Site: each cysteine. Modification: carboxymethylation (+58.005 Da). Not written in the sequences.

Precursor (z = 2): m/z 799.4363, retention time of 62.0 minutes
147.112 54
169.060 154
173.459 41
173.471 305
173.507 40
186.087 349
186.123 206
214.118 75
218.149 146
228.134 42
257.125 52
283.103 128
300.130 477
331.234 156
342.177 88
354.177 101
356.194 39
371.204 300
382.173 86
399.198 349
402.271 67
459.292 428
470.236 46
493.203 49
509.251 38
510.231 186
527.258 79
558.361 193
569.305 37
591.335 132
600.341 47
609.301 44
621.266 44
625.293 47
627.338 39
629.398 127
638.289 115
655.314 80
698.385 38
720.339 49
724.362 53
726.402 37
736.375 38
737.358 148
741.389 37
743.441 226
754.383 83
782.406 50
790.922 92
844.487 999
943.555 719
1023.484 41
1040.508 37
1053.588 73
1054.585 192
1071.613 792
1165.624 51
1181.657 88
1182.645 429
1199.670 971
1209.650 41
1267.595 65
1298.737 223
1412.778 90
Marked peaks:
y1 +K 147.112
y2 +A 218.149
y3 +L 331.234
y4 +A 402.271
y5 +G 459.292
y6 +V 558.361
y7 +A 629.398
y8 +N 743.441
y9 +T 844.487
y10 +V 943.555
y11 +Q 1071.613
y12 +Q 1199.670
y12 2+ 600.341
y13 +V 1298.737
y14 +N 1412.778
b2 +GQ 186.087
b3 +N 300.130
b4 +V 399.198
b5 +Q 527.258
b6 +Q 655.314
b7 +V 754.383
b10 +TNA 1040.508
y11-NH3 1054.585
y12-H2O 1181.657
y12-NH3 1182.645
y12-H2O 2+ 591.335
y14-NH3 2+ 698.385
b2-NH3 169.060
b3-NH3 283.103
b4-NH3 382.173
b5-H2O 509.251
b5-NH3 510.231
b6-NH3 638.289
b7-H2O 736.375
b7-NH3 737.358
b10-NH3 1023.484
a4 371.204
p-NH3 2+ 790.922
internal-NV-CO 186.123
internal-NV 214.118
internal-VQ 228.134
internal-QQ 257.125
internal-QNV 342.177
internal-VQQ 356.194
internal-QNVQ 470.236
First choice: GQNVQQVTNAVGALAK
Conf.: 99%
Precursor error: -0.2 ppm
Intensity explained: 89%
Bond coverage: 14 of 15
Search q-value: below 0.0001
Observed mass: 1596.858 Da

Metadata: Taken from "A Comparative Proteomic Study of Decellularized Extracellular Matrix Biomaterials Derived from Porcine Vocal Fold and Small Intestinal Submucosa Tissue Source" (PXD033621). The sample was obtained from Sus scrofa. The sample: material: vocal fold; treatment: native (not decellularized). Digestion was done with trypsin. The mass spectrometer was Orbitrap Fusion.